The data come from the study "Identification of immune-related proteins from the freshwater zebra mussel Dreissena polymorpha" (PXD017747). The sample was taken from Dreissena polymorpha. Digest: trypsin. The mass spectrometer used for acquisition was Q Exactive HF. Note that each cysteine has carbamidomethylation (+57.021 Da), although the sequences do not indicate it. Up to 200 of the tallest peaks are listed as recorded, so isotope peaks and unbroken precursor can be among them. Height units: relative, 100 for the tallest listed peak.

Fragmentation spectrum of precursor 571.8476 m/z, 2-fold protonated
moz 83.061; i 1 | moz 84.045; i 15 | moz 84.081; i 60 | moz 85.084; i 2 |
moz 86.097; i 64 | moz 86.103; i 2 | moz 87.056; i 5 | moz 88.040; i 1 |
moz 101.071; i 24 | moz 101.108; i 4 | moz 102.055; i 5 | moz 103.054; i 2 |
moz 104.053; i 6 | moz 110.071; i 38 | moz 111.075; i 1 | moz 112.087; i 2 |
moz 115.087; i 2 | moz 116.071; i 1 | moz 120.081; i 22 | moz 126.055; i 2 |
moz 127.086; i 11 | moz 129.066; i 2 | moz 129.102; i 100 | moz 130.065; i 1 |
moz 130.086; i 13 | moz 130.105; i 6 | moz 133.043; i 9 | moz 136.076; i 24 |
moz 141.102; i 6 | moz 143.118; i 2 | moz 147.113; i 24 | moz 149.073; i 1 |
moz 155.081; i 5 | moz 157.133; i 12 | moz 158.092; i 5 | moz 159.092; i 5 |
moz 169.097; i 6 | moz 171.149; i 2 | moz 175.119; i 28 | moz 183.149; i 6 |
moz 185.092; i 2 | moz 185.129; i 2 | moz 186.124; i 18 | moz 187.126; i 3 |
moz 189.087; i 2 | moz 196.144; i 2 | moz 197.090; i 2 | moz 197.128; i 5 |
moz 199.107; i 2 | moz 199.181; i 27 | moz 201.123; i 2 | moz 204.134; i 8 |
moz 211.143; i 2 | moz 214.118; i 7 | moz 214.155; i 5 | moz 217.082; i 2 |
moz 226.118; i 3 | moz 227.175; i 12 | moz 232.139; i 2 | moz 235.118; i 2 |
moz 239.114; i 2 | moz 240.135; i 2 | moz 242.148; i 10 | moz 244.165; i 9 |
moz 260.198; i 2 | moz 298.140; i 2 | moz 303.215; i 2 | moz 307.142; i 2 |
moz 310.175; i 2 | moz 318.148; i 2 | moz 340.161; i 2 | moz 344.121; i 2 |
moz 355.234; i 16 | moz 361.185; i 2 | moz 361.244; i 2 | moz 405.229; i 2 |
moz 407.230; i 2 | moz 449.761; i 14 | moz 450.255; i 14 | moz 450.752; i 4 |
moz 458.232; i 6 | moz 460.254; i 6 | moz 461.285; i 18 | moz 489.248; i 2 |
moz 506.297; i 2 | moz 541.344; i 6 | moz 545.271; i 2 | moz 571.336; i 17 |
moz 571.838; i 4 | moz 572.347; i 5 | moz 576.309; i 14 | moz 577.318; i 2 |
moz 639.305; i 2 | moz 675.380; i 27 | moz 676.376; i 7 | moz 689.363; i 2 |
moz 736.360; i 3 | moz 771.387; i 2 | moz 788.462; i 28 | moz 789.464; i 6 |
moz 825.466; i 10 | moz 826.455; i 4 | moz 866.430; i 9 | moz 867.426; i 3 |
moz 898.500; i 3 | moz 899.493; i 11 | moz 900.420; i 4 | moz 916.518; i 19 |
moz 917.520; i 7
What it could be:
#1 LLQIVDSAKR (prob. 99%)
Formula: C50H91N15O15; Theoretical neutral mass: 1141.6819 Da; Share of listed intensity explained: 44%; Bonds covered: 7 of 9; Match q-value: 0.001; Taxon: Dreissena polymorpha; Observed mass: 1141.681 Da; Order taken from the database: S7-A8
Peak labels:
86.097: Imm-L/I
84.081: Imm-K-NH3
175.119: y1
788.462: y7
675.380: y6
199.181: a2
101.071: Imm-Q
916.518: y8
461.285: y4
355.234: b3
84.045: Imm-Q-NH3
576.309: y5
450.255: y8-NH3++
449.761: y8-H2O++
227.175: b2
899.493: y8-NH3
917.520: y8 M+1
789.464: y7 M+1
158.092: y1-NH3
450.752: y8-NH3++ M+1
101.108: Imm-K
85.084: Imm-K-NH3 M+1
506.297: y9-H2O++
112.087: Imm-R-NH3
303.215: y2
88.040: Imm-D